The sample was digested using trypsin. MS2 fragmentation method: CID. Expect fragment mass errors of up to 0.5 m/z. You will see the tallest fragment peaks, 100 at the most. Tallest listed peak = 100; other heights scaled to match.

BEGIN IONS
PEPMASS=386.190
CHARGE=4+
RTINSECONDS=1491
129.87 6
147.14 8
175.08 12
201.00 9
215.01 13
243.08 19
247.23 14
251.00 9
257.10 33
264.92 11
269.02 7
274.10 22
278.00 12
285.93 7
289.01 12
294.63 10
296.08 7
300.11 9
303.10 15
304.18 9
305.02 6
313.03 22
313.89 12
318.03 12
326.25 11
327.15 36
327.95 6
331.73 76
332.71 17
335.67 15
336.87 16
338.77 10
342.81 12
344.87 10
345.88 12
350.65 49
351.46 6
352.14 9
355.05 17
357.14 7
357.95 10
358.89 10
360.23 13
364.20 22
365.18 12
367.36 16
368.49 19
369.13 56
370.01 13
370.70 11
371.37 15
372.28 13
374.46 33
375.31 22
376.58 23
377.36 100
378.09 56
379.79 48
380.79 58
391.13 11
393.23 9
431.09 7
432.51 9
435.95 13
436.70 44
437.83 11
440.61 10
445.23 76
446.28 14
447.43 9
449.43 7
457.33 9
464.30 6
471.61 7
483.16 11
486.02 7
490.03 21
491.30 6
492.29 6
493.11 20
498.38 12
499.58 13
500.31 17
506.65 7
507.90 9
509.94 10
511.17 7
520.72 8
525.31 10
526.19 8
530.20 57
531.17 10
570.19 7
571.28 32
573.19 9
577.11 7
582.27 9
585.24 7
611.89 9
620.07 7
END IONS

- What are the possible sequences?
    IHLEC(+57.02)QVDEDRK [99%]

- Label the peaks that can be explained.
  y1 = 147.14; y2 = 303.10; b5++ = 327.15; y5++ = 331.73; y8+++ = 350.65; b3 = 364.20; y7++ = 445.23; b8++ = 498.38; y8++ = 525.31

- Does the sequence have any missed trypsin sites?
  Yes, 1: after R11.